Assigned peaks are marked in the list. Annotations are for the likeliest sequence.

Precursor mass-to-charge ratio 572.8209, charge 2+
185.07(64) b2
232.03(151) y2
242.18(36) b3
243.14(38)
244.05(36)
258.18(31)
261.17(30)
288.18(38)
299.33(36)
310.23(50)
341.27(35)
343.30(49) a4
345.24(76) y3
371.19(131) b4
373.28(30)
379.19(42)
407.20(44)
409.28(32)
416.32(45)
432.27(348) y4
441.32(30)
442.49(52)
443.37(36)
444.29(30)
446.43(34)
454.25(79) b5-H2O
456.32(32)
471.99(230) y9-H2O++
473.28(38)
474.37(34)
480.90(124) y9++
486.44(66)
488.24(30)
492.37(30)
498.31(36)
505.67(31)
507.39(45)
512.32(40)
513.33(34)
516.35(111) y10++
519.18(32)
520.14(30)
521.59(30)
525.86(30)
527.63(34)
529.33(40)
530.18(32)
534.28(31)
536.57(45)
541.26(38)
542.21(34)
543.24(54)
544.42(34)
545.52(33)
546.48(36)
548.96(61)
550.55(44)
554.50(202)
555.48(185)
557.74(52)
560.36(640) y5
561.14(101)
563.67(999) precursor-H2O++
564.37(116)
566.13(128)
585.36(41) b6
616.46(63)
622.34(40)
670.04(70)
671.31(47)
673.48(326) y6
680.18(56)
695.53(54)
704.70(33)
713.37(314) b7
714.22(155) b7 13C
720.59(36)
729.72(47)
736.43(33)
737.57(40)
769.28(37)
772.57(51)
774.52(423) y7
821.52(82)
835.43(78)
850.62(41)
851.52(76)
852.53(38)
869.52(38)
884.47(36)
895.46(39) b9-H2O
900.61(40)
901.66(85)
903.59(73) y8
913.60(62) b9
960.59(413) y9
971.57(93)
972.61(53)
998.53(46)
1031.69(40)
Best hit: LAGETIQSIGR (prob. 0.99)
PTMs: none | Theoretical neutral mass: 1143.6248 Da | Bond coverage: 9 of 10 | From protein: Formamidopyrimidine-DNA glycosylase (mutM, O34403) | Species: Bacillus subtilis

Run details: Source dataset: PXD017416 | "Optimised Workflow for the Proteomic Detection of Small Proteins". The sample was taken from Bacillus subtilis subsp. subtilis str. 168. Digestion enzyme: trypsin. MS/MS fragmentation: CID. MS2 resolution: low (0.5 m/z tolerance).